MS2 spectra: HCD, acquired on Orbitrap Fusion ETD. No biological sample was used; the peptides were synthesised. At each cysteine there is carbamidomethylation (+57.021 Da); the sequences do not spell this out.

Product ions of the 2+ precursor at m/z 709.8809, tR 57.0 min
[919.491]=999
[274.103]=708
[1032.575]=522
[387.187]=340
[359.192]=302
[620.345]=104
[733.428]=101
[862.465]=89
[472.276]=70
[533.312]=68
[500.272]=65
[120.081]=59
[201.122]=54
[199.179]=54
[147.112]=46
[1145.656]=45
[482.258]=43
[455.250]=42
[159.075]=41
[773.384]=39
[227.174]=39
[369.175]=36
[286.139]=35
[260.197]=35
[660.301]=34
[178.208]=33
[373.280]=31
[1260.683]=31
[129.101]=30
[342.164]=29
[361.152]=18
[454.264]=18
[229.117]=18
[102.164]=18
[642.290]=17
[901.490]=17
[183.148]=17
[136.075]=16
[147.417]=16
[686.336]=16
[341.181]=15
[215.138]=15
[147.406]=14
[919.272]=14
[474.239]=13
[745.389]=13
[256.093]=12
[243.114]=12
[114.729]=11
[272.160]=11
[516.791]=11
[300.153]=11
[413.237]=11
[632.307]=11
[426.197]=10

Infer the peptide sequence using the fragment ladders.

In neutral form, the 2+ precursor at m/z 709.8809 has a mass of 1417.747 Da.

y-ion ladder, read starting at the C-terminus, from H2O plus a proton (19.018):
y1 147.112: +128.094 = K
y2 260.197: +113.085 = L/I
y3 373.280: +113.083 = L/I
y4 533.312: +160.032 = C(+57.02)
y5 620.345: +87.033 = S
y6 733.428: +113.083 = L/I
y7 862.465: +129.037 = E
y8 919.491: +57.026 = G
y9 1032.575: +113.084 = L/I
y10 1145.656: +113.081 = L/I
y11 1260.683: +115.027 = D
Beyond the last y ion, up to the whole peptide (MH+): 158.07 = a gap that fits A + S, or G + T (order open)

b series, N-terminal end first, starting from the mass of a proton (1.007):
b2 159.075: +158.068 = a gap that fits A + S, or G + T (order open)
b3 274.103: +115.028 = D
b4 387.187: +113.084 = L/I
b5 500.272: +113.085 = L/I
b(n) 686.336: +186.064 = a gap that fits W, or A + D, or E + G (order open)

Reading, N- to C-terminus: [gap 158.068]DLLGELSCLLK (unresolved stretches are given as masses). Mass does not tell L from I, so L stands for either.

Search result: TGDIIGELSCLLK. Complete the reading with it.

TG weighs 158.069, for the gap of 158.068.
Calculated mass 1417.749 Da; observed 1417.747 Da.

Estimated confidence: secure, 99%
Fragment annotation: 129.101 (y1-H2O), 147.112 (y1), 159.075 (b2), 199.179 (int II-CO), 201.122 (int LS), 227.174 (int II), 229.117 (int DI), 256.093 (b3-H2O), 260.197 (y2), 274.103 (b3), 286.139 (int GDI), 300.153 (int IGE), 359.192 (a4), 361.152 (int LSC), 369.175 (b4-H2O), 373.280 (y3), 387.187 (b4), 413.237 (int IIGE), 472.276 (a5), 474.239 (int LSCL), 482.258 (b5-H2O), 500.272 (b5), 516.791 (y9 2+), 533.312 (y4), 620.345 (y5), 686.336 (b7), 733.428 (y6), 862.465 (y7), 901.490 (y8-H2O), 919.491 (y8), 1032.575 (y9), 1145.656 (y10), 1260.683 (y11)